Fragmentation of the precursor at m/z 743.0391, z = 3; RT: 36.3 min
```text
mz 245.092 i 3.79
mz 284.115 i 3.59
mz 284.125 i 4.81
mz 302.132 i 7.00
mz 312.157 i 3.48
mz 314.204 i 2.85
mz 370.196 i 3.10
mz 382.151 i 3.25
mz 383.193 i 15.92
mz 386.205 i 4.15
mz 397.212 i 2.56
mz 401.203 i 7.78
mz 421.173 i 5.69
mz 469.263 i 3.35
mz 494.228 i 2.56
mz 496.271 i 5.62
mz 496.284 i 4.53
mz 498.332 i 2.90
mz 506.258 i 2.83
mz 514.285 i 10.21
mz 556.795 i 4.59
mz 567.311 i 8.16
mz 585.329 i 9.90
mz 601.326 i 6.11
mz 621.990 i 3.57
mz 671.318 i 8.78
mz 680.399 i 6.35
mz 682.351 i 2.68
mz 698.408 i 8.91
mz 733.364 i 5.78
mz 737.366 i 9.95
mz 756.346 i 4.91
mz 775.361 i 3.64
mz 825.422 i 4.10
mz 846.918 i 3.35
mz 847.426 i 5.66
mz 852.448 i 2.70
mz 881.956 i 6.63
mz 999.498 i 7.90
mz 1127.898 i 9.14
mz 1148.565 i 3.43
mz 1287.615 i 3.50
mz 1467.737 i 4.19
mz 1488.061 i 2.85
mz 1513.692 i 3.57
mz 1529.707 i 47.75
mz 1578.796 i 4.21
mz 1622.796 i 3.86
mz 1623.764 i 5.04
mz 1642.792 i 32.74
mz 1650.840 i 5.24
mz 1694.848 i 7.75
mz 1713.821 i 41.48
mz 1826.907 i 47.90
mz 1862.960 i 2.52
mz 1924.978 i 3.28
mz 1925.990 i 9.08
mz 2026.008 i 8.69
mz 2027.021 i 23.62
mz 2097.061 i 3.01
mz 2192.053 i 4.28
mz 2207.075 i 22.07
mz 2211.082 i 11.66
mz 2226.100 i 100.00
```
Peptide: AETVLALPM[Oxidation]HPYLGAEDQQK
Confidence: 90%
Lower-ranked matches: -
PTMs: oxidation on M9
Monoisotopic mass: 2226.0991 Da
Explained intensity: 51%
Backbone bonds with an ion: 8 of 19
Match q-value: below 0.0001
Protein: 3-amino-5-hydroxybenzoic acid synthase family (CCNA_03726, A0A0H3CCY7)
Location: 357-376
Protein's organism: Caulobacter vibrioides
Measured neutral mass: 2226.095 Da
Labelled peaks: 284.125 b3-18; 302.132 b3; 383.193 b4-18; 386.205 y3-17; 401.203 b4; 496.271 b5-18; 514.285 b5; 567.311 b6-18; 585.329 b6; 680.399 b7-18; 698.408 b7; 737.366 parent-17(3+); 756.346 y13-18(2+); 775.361 y7; 1148.565 y10; 1529.707 y13; 1578.796 y14-64; 1642.792 y14; 1713.821 y15; 1826.907 y16; 1925.990 y17; 2027.021 y18

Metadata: Sample origin: Caulobacter vibrioides NA1000. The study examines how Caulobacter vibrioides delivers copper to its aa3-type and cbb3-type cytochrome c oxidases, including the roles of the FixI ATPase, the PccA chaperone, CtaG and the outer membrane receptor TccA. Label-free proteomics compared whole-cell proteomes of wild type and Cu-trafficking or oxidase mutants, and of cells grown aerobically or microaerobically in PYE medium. Sample details: strain: NA1000; material: whole cells. Protein digestion was performed with trypsin. Instrument: timsTOF Pro.